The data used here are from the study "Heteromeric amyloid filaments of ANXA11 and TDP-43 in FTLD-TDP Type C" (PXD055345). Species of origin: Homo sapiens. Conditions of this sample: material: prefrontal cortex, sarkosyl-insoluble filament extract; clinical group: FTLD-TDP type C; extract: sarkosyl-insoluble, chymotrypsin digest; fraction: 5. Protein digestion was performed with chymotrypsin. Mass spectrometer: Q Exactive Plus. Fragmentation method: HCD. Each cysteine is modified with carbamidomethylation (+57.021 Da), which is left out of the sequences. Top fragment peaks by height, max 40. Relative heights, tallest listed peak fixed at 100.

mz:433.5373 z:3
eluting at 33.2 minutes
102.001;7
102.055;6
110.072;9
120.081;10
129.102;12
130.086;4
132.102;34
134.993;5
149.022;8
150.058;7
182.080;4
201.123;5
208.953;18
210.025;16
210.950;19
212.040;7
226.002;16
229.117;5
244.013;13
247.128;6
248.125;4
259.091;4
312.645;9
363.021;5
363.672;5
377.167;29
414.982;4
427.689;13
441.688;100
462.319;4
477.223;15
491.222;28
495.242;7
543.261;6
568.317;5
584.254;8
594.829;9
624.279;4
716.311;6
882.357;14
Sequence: RSNHEEEVADL
Assignment confidence: near certain, 99%
Other possibilities: none
Modifications: none | Formula: C52H83N17O22 | Precursor mass error: +0.2 ppm | Explained intensity: 52% | Precursor neutral mass: 1297.590 Da | Order taken from the database: R1-H4
Explained peaks:
102.055	imm E
110.072	imm H
132.102	y(1)
229.117	y(2)-H2O
247.128	y(2)
248.125	b(4)^2
259.091	int(EE)
312.645	b(5)^2
377.167	b(6)^2
441.688	b(7)^2
491.222	b(8)^2
495.242	b(4)
584.254	b(10)^2
624.279	b(5)